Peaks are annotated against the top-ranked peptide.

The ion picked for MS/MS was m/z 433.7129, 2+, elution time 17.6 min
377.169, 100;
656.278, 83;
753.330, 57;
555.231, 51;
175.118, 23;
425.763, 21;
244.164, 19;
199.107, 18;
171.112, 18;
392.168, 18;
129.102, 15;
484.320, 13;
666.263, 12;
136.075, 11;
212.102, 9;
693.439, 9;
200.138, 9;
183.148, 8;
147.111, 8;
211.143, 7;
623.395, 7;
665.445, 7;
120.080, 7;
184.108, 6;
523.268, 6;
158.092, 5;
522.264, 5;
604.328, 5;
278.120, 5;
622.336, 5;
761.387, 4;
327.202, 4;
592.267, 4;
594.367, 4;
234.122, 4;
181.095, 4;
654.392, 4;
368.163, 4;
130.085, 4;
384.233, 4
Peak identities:
175.118 → y1 +R
392.168 → y3 +GC[+57.0215]
555.231 → y4 +Y
278.120 → y4^2+
656.278 → y5 +T
753.330 → y6 +P
377.169 → y6^2+
211.143 → b2 +IP
158.092 → y1-NH3
368.163 → y6-H2O^2+
183.148 → a2
171.112 → int. PT-CO
181.095 → int. PT-H2O
199.107 → int. PT
136.075 → Y immonium
Sequences that fit:
1. IPTYGC[+57.0215]R (confidence 98%)
Monoisotopic mass: 865.4116 Da; Matched intensity: 68%; Bonds covered: 5 of 6; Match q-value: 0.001; Taxon: Caenorhabditis elegans; Residues whose order the peaks leave open: G5-C6

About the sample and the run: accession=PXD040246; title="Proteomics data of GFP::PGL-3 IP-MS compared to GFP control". The sample comes from Caenorhabditis elegans. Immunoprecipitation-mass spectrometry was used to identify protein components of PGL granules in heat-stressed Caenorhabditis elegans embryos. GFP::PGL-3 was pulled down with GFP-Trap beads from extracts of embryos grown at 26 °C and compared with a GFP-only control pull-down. Experimental condition: material: embryos; treatment: heat stress (26 °C); extract: GFP-Trap immunoprecipitation. Enzyme used for proteolysis: trypsin. Recorded with HCD fragmentation (instrument: Orbitrap Exploris 480).